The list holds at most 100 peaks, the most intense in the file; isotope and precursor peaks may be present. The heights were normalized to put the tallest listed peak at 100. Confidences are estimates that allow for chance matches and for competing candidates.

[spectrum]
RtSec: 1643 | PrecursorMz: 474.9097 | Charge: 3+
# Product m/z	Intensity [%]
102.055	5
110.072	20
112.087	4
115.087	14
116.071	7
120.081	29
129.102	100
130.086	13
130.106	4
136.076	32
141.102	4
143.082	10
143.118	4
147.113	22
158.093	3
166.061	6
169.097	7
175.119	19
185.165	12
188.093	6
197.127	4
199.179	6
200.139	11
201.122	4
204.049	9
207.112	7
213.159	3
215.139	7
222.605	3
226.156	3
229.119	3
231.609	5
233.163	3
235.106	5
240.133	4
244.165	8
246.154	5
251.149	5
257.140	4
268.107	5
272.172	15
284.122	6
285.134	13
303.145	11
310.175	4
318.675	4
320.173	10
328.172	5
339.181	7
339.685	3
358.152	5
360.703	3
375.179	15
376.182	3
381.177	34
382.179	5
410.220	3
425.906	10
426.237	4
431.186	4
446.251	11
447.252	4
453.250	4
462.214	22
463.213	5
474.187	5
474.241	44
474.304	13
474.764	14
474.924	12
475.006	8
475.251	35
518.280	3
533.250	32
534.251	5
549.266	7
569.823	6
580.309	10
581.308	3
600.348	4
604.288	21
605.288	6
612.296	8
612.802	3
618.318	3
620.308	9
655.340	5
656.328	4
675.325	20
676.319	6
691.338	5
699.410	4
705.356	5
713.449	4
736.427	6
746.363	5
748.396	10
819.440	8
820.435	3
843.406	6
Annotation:
175.119	y1 +R
375.179	y3 +PC
188.093	y3++
462.214	y4 +S
231.609	y4++
533.250	y5 +A
604.288	y6 +A
675.325	y7 +A
746.363	y8 +A
843.406	y9 +P
376.182	y12+++ +PAD
612.296	y13++ +P
200.139	b2 +AK
580.309	b6
339.181	b7++ +P
748.396	b8 +A
819.440	b9 +A
410.220	b9++
158.093	y1-NH3
358.152	y3-NH3
222.605	y4-H2O++
240.133	int(PAA)
284.122	int(PAD)
381.177	int(PPAD)
549.266	int(PPADPA)
112.087	immonium R-NH3
339.685	b7++ isotope
382.179	int(PPAD) isotope
463.213	y4 isotope
534.251	y5 isotope
581.308	b6 isotope
605.288	y6 isotope
612.802	y13++ isotope
ID: AKPPADPAAAASPCR (prob. 99%)
Modifications: none; Calculated monoisotopic mass: 1421.7085 Da; Bonds covered: 10 of 14; From protein: Egl nine homolog 1 (EGLN1, Q9GZT9); Location: 114-128; Protein's organism: Homo sapiens; Neutral mass: 1421.707 Da

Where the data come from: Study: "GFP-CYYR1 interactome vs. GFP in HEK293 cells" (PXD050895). Sample source (organism): Homo sapiens. Recorded for this sample: strain: HEK293; material: cell lysate; extract: GFP-Trap affinity pull-down. Proteins were proteolysed with trypsin. Run on Q Exactive HF-X, fragmented with HCD.